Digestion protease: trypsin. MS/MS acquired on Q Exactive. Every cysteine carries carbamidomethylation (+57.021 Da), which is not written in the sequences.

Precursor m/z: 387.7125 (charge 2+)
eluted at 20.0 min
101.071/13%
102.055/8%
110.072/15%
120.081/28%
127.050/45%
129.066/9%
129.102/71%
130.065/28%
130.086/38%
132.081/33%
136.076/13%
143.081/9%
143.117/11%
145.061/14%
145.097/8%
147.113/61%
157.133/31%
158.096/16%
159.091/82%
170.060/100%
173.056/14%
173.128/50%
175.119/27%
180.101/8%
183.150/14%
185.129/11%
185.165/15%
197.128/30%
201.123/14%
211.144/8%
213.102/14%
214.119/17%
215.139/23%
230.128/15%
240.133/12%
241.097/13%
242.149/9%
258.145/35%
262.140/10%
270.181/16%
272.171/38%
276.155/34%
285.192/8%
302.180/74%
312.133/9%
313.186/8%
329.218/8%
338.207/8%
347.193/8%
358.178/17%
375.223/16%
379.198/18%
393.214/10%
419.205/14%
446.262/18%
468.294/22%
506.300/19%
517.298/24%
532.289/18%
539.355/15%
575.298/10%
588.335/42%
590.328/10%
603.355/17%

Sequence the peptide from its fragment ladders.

From precursor m/z 387.7125 and charge 2+, the neutral mass comes to 773.410 Da.

Reading the y ions from the C-terminus, with water plus a proton (19.018) as the start:
y1 147.113: +128.095 = K
y2 276.155: +129.042 = E
y3 375.223: +99.068 = V
y4 446.262: +71.039 = A
y5 517.298: +71.036 = A
y6 588.335: +71.037 = A
The gap from the last y ion to the whole peptide (MH+) is 186.08, which corresponds to W

Match: WAAAVEK, calculated mass 773.407 Da.

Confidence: 0.99
Peak identities: 159.091 imm(W), 129.102 y1-H2O, 147.113 y1, 588.335 y6, 130.086 y1-NH3, 258.145 y2-H2O, 276.155 y2, 517.298 y5, 446.262 y4, 379.198 precursor-NH3^2, 214.119 int AAA, 375.223 y3, 230.128 a2, 242.149 int AAV, 102.055 imm(E), 313.186 int AAAV